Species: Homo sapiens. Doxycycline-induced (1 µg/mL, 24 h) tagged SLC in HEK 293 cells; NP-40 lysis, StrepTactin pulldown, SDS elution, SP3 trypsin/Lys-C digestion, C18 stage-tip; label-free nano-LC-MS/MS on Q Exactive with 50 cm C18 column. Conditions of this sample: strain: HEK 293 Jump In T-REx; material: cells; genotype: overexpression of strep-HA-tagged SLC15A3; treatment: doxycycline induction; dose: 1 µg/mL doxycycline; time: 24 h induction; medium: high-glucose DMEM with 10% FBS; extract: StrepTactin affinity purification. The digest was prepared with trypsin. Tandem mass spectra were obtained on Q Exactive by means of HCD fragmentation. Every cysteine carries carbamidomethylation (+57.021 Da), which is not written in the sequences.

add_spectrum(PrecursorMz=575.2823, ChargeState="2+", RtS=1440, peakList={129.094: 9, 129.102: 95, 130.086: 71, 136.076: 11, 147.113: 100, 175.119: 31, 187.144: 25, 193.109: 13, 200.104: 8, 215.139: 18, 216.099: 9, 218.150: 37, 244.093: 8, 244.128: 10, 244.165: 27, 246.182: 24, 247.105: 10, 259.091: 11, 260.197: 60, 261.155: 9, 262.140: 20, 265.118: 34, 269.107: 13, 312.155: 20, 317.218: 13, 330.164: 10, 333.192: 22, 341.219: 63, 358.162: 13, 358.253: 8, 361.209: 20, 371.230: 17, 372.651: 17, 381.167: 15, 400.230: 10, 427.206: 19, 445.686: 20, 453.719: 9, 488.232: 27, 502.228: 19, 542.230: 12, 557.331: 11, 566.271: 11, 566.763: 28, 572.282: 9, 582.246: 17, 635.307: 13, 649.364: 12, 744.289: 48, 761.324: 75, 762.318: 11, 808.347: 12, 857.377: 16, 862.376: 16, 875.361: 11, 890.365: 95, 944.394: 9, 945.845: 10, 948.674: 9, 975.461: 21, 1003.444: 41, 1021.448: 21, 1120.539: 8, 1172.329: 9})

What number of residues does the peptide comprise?
It has 9 residues.

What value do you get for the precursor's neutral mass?
The value is 1148.550 Da, the product of (m/z − 1.00728) and 2.

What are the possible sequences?
1. KDRDMDELK, probability 99%

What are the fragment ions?
y1	147.113
y2	260.197
y5	635.307
y7(2+)	453.719
b2	244.128
b3	400.230
b6	761.324
b6(2+)	381.167
b7	890.365
b7(2+)	445.686
b8	1003.444
b8(2+)	502.228
y1-18	129.102
y1-17	130.086
y3-18	371.230
b6-17	744.289
b6-17(2+)	372.651
a7	862.376
precursor-18(2+)	566.271
precursor-17(2+)	566.763
int(DEL)	358.162

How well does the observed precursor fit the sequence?
Calculated m/z 575.2821 implies an error of +0.4 ppm.

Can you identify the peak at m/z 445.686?
Peak at m/z 445.686, assigned b7(2+): the first 7 residues (KDRDMDE), charge 2+.

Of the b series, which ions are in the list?
b2, b3, b6, b7 and b8.